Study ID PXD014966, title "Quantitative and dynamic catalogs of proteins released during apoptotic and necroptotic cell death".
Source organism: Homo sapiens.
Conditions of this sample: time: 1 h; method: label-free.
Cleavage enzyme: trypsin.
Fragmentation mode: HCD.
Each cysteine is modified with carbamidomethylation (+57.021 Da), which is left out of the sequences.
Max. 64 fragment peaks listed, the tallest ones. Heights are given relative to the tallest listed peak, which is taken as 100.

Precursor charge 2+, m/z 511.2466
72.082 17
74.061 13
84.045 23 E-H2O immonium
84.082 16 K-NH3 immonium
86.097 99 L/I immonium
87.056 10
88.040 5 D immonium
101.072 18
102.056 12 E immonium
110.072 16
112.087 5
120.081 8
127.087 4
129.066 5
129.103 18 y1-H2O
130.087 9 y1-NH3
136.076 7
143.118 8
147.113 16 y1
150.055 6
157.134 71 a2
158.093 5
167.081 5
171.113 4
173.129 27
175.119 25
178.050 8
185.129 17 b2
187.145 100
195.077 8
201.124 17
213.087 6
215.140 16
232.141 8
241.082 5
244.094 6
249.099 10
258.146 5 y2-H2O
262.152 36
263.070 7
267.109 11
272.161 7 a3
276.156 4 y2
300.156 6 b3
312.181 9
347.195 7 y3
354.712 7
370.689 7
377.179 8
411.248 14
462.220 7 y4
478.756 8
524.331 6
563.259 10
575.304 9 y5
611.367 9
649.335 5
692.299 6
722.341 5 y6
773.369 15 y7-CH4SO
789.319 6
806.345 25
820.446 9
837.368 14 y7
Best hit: ALDM[Oxidation]LDAEK
Match confidence: 0.99
Modifications: oxidation on M4
Elemental formula: C42H72N10O17S
Explained intensity: 40%
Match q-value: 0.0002
From protein: Exportin-5 (XPO5, Q9HAV4)
Location: 802-810
Taxon: Homo sapiens
Order not shown by the fragments: A1-L2